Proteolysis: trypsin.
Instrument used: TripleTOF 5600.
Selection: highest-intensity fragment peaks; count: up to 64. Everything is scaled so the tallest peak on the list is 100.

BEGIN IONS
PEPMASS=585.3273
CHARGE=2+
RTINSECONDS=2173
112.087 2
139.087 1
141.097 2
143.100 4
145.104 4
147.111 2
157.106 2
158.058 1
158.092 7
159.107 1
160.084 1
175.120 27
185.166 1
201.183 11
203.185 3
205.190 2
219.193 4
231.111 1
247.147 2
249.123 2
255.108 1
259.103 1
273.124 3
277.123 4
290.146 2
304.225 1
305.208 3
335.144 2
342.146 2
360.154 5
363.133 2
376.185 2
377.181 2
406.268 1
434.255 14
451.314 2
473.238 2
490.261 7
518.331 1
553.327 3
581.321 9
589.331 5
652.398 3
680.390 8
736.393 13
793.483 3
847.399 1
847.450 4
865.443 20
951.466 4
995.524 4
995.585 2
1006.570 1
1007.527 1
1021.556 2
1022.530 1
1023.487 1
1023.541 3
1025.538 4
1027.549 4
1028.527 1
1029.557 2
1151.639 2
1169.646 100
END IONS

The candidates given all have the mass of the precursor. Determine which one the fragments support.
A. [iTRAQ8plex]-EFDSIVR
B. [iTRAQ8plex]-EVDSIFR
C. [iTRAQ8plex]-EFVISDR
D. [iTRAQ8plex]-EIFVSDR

Select C ([iTRAQ8plex]-EFVISDR). For the b and y ions, the match counts are 6 for A, 4 for B, 11 for C and 7 for D.

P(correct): 99%
Identified fragments: 112.087: Imm-R-17 | 158.092: y1-17 | 175.120: y1 | 273.124: y2-17 | 290.146: y2 | 360.154: y3-17 | 377.181: y3 | 406.268: a1 | 434.255: b1 | 473.238: y4-17 | 490.261: y4 | 553.327: a2 | 581.321: b2 | 589.331: y5 | 652.398: a3 | 680.390: b3 | 736.393: y6 | 793.483: b4 | 995.524: b6 | 1169.646: precursor